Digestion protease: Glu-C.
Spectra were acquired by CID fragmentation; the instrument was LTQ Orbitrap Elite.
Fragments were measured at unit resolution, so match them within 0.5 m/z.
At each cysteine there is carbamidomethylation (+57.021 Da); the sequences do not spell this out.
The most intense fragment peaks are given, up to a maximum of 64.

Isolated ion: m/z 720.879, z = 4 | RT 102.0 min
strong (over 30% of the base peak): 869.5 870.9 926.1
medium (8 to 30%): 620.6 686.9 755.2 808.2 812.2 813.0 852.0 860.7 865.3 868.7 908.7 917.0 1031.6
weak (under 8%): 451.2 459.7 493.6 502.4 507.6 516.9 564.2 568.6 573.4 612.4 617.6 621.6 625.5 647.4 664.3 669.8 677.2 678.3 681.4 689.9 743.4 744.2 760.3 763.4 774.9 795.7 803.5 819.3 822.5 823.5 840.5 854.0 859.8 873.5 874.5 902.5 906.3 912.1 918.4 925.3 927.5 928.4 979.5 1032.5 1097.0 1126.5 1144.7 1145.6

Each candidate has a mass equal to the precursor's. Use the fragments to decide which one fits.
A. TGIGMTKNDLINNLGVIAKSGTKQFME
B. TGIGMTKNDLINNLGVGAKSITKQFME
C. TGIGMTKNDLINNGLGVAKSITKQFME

The answer is A.

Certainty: 99%
Ion assignments: {"y24+++": 870.9, "y15++": 812.2, "y22+++": 808.2, "y14++": 755.2, "b10": 1031.6, "b13++": 686.9, "y11++": 620.6, "y8": 927.5, "b9": 918.4, "b10 isotope": 1032.5, "b11": 1144.7, "y7": 840.5, "b11 isotope": 1145.6, "y8 isotope": 928.4}